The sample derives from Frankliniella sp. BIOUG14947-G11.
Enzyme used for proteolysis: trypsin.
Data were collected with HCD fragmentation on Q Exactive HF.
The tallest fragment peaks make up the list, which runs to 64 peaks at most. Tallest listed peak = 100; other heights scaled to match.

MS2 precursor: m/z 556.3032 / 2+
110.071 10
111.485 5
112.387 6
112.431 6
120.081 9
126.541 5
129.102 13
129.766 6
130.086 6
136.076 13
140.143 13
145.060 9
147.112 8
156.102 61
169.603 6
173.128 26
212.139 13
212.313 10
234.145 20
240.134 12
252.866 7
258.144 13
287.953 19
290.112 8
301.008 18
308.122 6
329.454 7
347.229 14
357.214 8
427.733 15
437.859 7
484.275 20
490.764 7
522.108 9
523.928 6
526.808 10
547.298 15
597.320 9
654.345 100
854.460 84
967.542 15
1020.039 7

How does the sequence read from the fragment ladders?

For precursor m/z 556.3032 and charge 2+: neutral mass 1110.592 Da.

The y-ion series, read from the C-terminus, with a start of 19.018 (water plus a proton):
y1 147.112: +128.094 = K
y2 234.145: +87.033 = S
y3 347.229: +113.084 = L/I
y5 597.320: +250.091 = possibly C + F, or S + Y (order not shown)
y6 654.345: +57.025 = G
y(n) 854.460: +200.115 = possibly L/I + S, or T + V (order not shown)
y(n) 967.542: +113.082 = L/I
The last y ion falls 144.06 short of MH+, which corresponds to possibly G + S (order not shown)

The b ions, taken from the N-terminus, build up from a proton (1.007):
b2 145.060: +144.053 = possibly G + S (order not shown)
b3 258.144: +113.084 = L/I

The steps fix [gap 144.053]L[gap 200.115]G[gap 250.091]LSK, where a mass stands for residues that they leave open. L is written for L/I.

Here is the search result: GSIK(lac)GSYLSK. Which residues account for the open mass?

The gap of 144.053 is GS, calculated 144.053.
The gap of 200.115 is K(lac), calculated 200.116.
The gap of 250.091 is SY, calculated 250.095.
Whole peptide: calculated 1110.592 Da, measured 1110.592.

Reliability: 0.90
Interpreted peaks: 129.10 = y1-H2O | 130.09 = y1-NH3 | 136.08 = Y immonium | 145.06 = b2 | 147.11 = y1 | 234.15 = y2 | 240.13 = b3-H2O | 258.14 = b3 | 290.11 = internal-GSY-H2O | 308.12 = internal-GSY | 347.23 = y3 | 427.73 = y7^2 | 484.28 = y8^2 | 547.30 = parent-H2O^2 | 597.32 = y5 | 654.35 = y6 | 854.46 = y7 | 967.54 = y8